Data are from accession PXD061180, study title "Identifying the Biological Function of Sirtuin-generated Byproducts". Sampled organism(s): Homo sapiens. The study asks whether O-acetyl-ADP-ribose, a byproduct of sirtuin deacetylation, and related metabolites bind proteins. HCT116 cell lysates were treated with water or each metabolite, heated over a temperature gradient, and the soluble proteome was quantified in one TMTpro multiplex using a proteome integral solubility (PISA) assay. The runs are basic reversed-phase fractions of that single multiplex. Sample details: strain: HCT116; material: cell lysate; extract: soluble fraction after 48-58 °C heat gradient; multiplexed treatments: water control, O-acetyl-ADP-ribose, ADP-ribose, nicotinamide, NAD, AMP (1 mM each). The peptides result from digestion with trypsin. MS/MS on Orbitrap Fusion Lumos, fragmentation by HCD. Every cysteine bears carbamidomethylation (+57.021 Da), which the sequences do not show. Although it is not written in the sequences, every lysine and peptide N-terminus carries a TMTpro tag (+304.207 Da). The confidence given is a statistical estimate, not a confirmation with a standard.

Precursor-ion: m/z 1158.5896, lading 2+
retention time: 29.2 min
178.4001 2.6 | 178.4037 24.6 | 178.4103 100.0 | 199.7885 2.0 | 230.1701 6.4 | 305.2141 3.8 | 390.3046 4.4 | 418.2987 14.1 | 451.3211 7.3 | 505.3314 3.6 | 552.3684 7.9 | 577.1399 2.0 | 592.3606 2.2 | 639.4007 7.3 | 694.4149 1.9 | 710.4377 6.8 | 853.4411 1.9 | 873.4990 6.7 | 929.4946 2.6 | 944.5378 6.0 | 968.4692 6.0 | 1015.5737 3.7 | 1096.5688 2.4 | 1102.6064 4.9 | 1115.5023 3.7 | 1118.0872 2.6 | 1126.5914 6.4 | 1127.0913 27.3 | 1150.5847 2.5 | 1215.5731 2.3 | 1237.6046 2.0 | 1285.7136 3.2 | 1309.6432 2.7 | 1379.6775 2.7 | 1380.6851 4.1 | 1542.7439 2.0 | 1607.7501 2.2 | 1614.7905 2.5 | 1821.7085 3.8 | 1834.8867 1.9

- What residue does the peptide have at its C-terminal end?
  Lysine, written K.

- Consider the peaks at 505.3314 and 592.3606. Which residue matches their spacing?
  They sit 87.0292 apart, and that matches serine (S) (residue mass 87.0320).

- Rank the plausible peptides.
  ISSTCDM[Oxidation]VSAAYASTK
Probability: 99%
Other possibilities: none

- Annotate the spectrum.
  418.2987 (b1), 552.3684 (y2), 639.4007 (y3), 451.3211 (y1), 710.4377 (y4), 873.4990 (y5), 1126.5914 (precursor-CH4SO++), 968.4692 (b6), 944.5378 (y6), 1102.6064 (y8), 390.3046 (a1), 1380.6851 (b11-CH4SO isotope), 305.2141 (cleaved tag), 1015.5737 (y7), 1115.5023 (b7), 505.3314 (b2), 1379.6775 (b11-CH4SO), 592.3606 (b3), 1542.7439 (b12-CH4SO), 1237.6046 (b9-CH4SO), 1834.8867 (y15-CH4SO), 853.4411 (b5)